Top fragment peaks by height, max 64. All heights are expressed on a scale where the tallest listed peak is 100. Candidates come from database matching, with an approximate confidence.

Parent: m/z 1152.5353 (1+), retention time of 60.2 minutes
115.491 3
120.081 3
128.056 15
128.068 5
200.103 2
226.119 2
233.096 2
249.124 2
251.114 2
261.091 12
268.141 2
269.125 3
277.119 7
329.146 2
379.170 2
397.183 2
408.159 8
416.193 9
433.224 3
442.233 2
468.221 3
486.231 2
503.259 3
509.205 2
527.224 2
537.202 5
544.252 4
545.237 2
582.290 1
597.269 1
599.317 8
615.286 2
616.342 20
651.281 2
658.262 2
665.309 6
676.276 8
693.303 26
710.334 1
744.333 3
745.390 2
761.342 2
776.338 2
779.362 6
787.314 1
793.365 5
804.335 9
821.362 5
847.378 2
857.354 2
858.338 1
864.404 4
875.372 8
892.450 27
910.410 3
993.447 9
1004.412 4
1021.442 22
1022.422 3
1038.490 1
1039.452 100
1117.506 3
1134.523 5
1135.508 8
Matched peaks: {"120.081": "imm F", "200.103": "int(QA)", "233.096": "a2", "249.124": "int(EF-CO)", "261.091": "b2", "277.119": "int(EF)", "329.146": "int(QAE)", "408.159": "b3", "442.233": "y4-H2O", "509.205": "a4", "537.202": "b4", "599.317": "y5-NH3", "616.342": "y5", "665.309": "a5", "676.276": "b5-NH3", "693.303": "b5", "745.390": "y6", "793.365": "a6", "804.335": "b6-NH3", "821.362": "b6", "875.372": "b7-NH3", "892.450": "y7", "993.447": "a8", "1004.412": "b8-NH3", "1021.442": "b8", "1134.523": "precursor-H2O", "1135.508": "precursor-NH3"}
Interpretation: MEFERQAEI
P(correct): 0.99
Mods: none; Intensity explained: 51%; Cleavages seen: 6 of 8; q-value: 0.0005; From protein: Charged multivesicular body protein 2a (CHMP2A, O43633); Position in protein: 127-135; Organism: Homo sapiens; Observed mass: 1151.528 Da

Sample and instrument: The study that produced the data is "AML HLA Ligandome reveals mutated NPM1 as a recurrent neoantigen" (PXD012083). Species sampled: Homo sapiens. Recorded for this sample: clinical group: acute myeloid leukemia; extract: HLA-bound peptides (immunoprecipitation). The peptides went into the measurement without being digested by a protease. Ions fragmented via HCD.